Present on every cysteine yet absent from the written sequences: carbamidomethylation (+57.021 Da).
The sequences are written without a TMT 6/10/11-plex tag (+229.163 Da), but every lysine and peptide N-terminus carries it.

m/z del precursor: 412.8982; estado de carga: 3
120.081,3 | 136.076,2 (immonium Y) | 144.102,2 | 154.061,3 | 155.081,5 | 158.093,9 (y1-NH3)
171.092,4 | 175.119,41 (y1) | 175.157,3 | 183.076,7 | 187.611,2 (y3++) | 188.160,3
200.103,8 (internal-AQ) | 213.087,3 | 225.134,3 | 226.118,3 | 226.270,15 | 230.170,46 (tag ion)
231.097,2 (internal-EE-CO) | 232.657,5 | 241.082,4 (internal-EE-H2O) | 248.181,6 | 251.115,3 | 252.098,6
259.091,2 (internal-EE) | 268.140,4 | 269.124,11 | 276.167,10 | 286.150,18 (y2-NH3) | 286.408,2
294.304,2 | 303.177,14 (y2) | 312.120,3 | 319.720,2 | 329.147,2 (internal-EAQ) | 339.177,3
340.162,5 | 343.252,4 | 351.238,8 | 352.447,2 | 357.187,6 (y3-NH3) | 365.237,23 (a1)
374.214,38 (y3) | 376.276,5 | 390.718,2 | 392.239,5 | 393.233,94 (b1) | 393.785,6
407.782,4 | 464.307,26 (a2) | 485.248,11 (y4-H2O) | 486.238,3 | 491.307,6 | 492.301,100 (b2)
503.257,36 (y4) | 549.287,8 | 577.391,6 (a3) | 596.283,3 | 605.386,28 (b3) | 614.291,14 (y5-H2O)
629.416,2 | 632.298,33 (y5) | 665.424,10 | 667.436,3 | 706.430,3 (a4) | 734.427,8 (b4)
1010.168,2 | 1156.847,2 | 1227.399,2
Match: YVLEEAQR
P(correct): 99%
Modifications: only the fixed ones; Formula: C52[13C]4H90N13[15N]O17; Calculated monoisotopic mass: 1235.6713 Da; Explained intensity: 75%; Protein: Oxysterol-binding protein-related protein 8 (OSBPL8, Q9BZF1); Species: Homo sapiens; Measured neutral mass: 1235.673 Da; Order not fixed by the main ion series: none

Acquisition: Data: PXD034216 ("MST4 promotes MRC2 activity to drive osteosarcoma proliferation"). The sample was obtained from Homo sapiens. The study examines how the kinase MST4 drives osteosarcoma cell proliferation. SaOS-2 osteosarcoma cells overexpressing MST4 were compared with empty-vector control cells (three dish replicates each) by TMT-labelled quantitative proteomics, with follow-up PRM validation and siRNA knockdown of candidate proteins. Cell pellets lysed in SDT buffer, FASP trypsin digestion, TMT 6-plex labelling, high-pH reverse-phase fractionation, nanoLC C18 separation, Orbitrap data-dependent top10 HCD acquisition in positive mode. Sample conditions: strain: SaOS-2; material: osteosarcoma cells; tmt mix: MST4 overexpression and empty vector control, three replicates each. The enzyme used for digestion was trypsin. The peptide ions were fragmented by HCD; the mass spectrometer was Orbitrap Fusion.